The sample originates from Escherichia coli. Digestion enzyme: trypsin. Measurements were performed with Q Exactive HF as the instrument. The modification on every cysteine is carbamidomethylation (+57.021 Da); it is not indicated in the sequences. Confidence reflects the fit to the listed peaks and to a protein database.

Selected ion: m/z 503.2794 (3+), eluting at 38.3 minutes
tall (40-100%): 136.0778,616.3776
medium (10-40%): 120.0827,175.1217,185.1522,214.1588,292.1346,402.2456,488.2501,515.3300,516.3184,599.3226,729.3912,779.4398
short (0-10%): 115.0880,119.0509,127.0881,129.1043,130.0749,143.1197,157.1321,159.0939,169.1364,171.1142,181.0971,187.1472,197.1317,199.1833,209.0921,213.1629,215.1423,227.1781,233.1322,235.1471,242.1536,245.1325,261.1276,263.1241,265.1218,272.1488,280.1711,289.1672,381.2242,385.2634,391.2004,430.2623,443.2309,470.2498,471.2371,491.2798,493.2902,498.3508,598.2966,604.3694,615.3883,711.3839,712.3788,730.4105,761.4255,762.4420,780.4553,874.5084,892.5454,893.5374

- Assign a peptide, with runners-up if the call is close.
  QPVYQLYTLLNR, confident, 99%

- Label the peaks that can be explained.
    136.0778 imm Y
  175.1217 y1
  209.0921 b2-NH3
  391.2004 internal-VYQ
  402.2456 y3
  488.2501 b4
  515.3300 y4
  598.2966 b5-H2O
  616.3776 y5
  711.3839 b6-H2O
  729.3912 b6
  761.4255 y6-H2O
  779.4398 y6
  874.5084 y7-H2O

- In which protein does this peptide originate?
  Probable ketoamine kinase YniA (yniA, P58065), residues 253 to 264.

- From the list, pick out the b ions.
  b4 and b6.

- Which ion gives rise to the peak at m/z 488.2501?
  The peak at m/z 488.2501 is assigned to b4, which represents the first 4 residues (QPVY), charge 1+.